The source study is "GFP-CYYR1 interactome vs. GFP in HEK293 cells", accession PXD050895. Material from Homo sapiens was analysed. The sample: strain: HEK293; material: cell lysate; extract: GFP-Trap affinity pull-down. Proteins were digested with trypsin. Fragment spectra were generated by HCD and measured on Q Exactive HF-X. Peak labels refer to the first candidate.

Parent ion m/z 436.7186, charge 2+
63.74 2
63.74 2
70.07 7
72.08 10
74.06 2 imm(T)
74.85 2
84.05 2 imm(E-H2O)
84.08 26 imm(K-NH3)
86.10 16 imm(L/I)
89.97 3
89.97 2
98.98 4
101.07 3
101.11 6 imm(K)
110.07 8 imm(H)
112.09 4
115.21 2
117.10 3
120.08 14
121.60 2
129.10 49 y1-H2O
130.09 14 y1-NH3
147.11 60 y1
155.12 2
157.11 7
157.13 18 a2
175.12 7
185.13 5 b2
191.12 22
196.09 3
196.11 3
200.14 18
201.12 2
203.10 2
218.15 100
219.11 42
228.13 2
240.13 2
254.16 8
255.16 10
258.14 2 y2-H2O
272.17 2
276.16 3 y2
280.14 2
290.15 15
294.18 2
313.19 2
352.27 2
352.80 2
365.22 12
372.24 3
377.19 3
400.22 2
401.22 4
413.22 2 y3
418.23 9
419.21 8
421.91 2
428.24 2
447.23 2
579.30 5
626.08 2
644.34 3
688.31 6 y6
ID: ALCTAHEK
Posterior probability: 95%
Modifications: none | Error: +0.5 ppm | Intensity explained: 37% | Bond coverage: 4 of 7 | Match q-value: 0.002 | Protein's organism: Homo sapiens | Measured neutral mass: 871.423 Da | Stretches of unproven order: A1-L2, C3-A5